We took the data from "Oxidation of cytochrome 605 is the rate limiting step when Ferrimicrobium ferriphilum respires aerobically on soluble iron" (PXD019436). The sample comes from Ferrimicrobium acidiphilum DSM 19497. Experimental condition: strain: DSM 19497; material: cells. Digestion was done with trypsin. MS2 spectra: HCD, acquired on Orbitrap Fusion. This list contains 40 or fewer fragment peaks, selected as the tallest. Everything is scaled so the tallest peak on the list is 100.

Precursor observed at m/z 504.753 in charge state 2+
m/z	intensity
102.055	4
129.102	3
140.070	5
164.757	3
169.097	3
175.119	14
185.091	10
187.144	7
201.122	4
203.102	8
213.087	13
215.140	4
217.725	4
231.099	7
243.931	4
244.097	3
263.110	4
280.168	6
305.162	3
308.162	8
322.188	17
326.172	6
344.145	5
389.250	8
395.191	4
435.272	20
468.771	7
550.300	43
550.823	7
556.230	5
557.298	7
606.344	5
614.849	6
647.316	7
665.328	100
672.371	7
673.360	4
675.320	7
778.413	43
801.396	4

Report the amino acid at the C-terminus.
Arginine [R].

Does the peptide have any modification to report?
No.

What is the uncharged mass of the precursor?
The calculation (m/z − 1.00728) × 2 returns 1007.491 Da.

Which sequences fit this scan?
  ETIDDLFR - confident, 99%

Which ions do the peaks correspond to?
ion	m/z
a1	102.055
y1	175.119
TI-CO internal	187.144
a2	203.102
b2-H2O	213.087
TI internal	215.140
b2	231.099
y2-NH3	305.162
y2	322.188
b3-H2O	326.172
IDD internal	344.145
y3	435.272
y4	550.300
b5-H2O	556.230
y5-H2O	647.316
y5	665.328
y6	778.413

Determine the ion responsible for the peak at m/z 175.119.
m/z 175.119 represents y1, namely the last residue (R), charge 1+.